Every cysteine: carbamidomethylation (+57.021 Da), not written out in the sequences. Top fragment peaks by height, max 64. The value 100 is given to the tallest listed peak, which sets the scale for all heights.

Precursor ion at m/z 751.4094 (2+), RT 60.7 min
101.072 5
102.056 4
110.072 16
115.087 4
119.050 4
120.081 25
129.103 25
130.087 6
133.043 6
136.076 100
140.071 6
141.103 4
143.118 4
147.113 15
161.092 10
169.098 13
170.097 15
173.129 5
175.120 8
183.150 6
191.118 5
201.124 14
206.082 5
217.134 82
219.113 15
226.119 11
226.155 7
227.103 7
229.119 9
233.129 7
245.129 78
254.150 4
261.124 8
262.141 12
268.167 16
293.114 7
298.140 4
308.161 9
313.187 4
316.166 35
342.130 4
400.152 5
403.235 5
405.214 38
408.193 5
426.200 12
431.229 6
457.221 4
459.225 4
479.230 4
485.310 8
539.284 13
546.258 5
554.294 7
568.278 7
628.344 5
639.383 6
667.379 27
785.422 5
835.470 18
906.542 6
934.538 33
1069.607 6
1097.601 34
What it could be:
1. KPEAQLPAVYPFAA - 0.99
Modified residues: none; Formula: C72H108N16O19; Monoisotopic mass: 1500.7977 Da; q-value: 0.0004; Protein: IQ motif containing GTPase activating protein 2 (IQGAP2, F6V6L8); Location: 326-339; Taxon: Equus caballus; Cleavage: one end was not made by the enzyme; Order not fixed by the main ion series: K1-P2, E3-Q5, P7-A8
Interpreted peaks:
101.072 → imm(Q)
102.056 → imm(E)
120.081 → imm(F)
136.076 → imm(Y)
161.092 → y2
226.155 → b2
268.167 → internal PAV
298.140 → internal PEA
308.161 → y3
313.187 → internal AQL
316.166 → internal PFA
405.214 → y4
408.193 → internal YPF
426.200 → internal PEAQ
431.229 → internal PAVY
479.230 → internal YPFA
539.284 → internal PEAQL
554.294 → b5
568.278 → y5
639.383 → a6
667.379 → b6
835.470 → b8
906.542 → a9
934.538 → b9
1069.607 → a10
1097.601 → b10

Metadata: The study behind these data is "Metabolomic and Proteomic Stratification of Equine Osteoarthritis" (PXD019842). The sample was obtained from Equus caballus. Experimental condition: material: synovial fluid; extract: ProteoMiner depleted. Protease used: trypsin. Note that the instrument was Q Exactive.